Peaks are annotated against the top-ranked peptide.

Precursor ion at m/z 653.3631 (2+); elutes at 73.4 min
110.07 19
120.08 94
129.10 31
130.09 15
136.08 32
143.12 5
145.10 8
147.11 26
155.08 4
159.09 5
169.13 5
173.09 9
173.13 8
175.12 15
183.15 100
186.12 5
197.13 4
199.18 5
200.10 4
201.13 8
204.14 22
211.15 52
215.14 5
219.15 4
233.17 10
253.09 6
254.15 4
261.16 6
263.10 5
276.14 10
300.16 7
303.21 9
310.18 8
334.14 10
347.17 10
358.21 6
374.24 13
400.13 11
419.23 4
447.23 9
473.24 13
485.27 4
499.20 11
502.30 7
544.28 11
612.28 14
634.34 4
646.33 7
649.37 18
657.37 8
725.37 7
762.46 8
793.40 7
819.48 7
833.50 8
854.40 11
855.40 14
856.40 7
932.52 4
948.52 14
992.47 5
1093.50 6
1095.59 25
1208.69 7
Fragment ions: 147.11 (y1 +K), 204.14 (y2 +G), 303.21 (y3 +V), 374.24 (y4 +A), 502.30 (y5 +Q), 649.37 (y6 +F), 762.46 (y7 +I), 833.50 (y8 +A), 948.52 (y9 +D), 1095.59 (y10 +F), 1208.69 (y11 +L), 211.15 (b2 +PL), 358.21 (b3 +F), 473.24 (b4 +D), 544.28 (b5 +A), 657.37 (b6 +I), 129.10 (y1-H2O), 130.09 (y1-NH3), 186.12 (y2-H2O), 485.27 (y5-NH3), 183.15 (a2), 200.10 (int. QA), 233.17 (int. LF-CO), 261.16 (int. LF), 263.10 (int. FD), 276.14 (int. FQ), 300.16 (int. DAI), 334.14 (int. FDA), 347.17 (int. FQA), 447.23 (int. LFDA), 120.08 (Imm-F)
Best match: PLFDAIFQAVGK - 99%
Mods: none
Molecular formula: C63H96N14O16
Theoretical neutral mass: 1304.7129 Da
Error: -0.9 ppm
Backbone bonds with an ion: 11 of 11
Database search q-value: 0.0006
Precursor neutral mass: 1304.712 Da
Order taken from the database: none

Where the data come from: The proteins had been digested by trypsin. How were the ions fragmented? By HCD.